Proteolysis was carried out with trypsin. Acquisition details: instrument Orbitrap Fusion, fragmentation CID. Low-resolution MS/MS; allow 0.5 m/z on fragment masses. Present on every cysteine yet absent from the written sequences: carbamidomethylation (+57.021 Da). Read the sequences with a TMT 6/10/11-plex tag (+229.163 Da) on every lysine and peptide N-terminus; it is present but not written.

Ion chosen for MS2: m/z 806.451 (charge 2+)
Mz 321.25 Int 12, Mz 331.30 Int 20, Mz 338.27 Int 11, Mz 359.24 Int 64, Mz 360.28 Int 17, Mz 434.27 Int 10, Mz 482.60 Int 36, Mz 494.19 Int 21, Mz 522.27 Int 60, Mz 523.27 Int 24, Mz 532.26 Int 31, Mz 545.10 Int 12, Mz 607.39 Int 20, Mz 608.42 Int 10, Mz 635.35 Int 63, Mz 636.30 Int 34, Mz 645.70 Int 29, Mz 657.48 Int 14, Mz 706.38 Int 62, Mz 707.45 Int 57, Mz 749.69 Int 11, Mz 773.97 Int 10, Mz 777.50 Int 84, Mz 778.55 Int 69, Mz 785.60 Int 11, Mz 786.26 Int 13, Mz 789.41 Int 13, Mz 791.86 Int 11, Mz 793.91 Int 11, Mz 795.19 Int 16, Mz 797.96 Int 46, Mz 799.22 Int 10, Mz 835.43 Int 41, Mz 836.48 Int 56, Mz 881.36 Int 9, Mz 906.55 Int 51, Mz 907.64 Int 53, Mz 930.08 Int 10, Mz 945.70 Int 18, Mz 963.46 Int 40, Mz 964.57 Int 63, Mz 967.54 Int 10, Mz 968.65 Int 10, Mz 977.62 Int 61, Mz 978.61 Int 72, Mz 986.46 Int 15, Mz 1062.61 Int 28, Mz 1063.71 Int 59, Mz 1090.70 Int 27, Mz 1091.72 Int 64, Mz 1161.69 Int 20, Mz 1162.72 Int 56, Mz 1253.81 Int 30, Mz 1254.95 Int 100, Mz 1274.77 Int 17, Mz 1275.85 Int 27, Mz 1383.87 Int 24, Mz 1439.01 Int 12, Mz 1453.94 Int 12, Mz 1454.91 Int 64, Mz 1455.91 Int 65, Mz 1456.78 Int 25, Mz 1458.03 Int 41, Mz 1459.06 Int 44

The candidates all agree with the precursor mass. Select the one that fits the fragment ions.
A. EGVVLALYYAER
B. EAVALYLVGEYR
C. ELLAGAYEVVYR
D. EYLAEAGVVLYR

D - EYLAEAGVVLYR.

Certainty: 99%
Peaks accounted for:
  321.25 y2-17
  331.30 a1
  338.27 y2
  359.24 b1
  360.28 b1 13C
  434.27 y3-17
  494.19 a2
  522.27 b2
  523.27 b2 13C
  532.26 y4-18
  607.39 a3
  635.35 b3
  636.30 b3 13C
  706.38 y6 or b4
  777.50 y7
  835.43 b5
  906.55 y8
  963.46 b7
  977.62 y9
  1062.61 b8
  1090.70 y10
  1161.69 b9
  1253.81 y11
  1274.77 b10